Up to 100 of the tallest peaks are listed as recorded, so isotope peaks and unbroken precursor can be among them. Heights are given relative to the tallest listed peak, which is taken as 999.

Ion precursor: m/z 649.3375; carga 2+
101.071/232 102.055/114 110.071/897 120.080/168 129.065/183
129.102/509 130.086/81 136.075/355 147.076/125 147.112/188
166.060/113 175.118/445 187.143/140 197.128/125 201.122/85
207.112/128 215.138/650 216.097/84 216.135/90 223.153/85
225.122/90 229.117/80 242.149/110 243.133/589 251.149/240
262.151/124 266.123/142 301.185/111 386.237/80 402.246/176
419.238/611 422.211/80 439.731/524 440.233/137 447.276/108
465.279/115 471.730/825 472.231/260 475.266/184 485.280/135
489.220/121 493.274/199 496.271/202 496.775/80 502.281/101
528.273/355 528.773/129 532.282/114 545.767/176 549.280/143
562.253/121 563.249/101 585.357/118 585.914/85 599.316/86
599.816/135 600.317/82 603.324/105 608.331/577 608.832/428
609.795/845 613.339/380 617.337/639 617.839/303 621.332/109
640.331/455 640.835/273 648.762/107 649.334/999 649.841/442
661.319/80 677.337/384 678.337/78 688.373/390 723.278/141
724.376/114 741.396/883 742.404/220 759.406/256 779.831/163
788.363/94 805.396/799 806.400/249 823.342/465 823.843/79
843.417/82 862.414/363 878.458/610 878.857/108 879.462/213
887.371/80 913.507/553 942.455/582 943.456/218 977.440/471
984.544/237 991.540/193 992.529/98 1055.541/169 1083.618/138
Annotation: 175.118 [y(1) +R], 402.246 [y(4) +GGL], 549.280 [y(5) +M(ox)], 677.337 [y(6) +Q], 805.396 [y(7) +Q], 942.455 [y(8) +H], 471.730 [y(8)^2+], 1055.541 [y(9) +I], 528.273 [y(9)^2+], 243.133 [b(2) +EI], 493.274 [b(4) +IH], 621.332 [b(5) +Q], 485.280 [y(5)-64], 613.339 [y(6)-64], 741.396 [y(7)-64], 788.363 [y(7)-17], 878.458 [y(8)-64], 439.731 [y(8)-64^2+], 991.540 [y(9)-64], 496.271 [y(9)-64^2+], 225.122 [b(2)-18], 475.266 [b(4)-18], 603.324 [b(5)-18], 102.055 [a(1)], 215.138 [a(2)], 465.279 [a(4)], 617.337 [precursor-64^2+], 640.331 [precursor-18^2+], 649.334 [precursor^2+], 101.071 [immonium Q], 110.071 [immonium H], 440.233 [y(8)-64^2+ isotope], 472.231 [y(8)^2+ isotope], 496.775 [y(9)-64^2+ isotope], 528.773 [y(9)^2+ isotope], 617.839 [precursor-64^2+ isotope], 640.835 [precursor-18^2+ isotope], 649.841 [precursor^2+ isotope], 678.337 [y(6) isotope], 742.404 [y(7)-64 isotope], 806.400 [y(7) isotope], 879.462 [y(8)-64 isotope], 943.456 [y(8) isotope]
Proposed peptide: EIIHQQM(ox)GGLR
Estimated confidence: 0.99
Calculated mass: 1296.6609 Da; Mass error: -0.3 ppm; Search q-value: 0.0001; Protein's organism: Vibrio cholerae

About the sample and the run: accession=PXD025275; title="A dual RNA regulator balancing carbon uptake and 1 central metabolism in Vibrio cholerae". Biological source: Vibrio cholerae O1 biovar El Tor str. N16961. Conditions of this sample: material: cell lysate immunoprecipitate; genotype: wild type with SPA-tagged vcdP over-expression plasmid; treatment: anti-FLAG pull-down; medium: LB; time: mid-log phase. Digestion of the proteins employed trypsin. Instrument: Q Exactive Plus; fragmentation: HCD.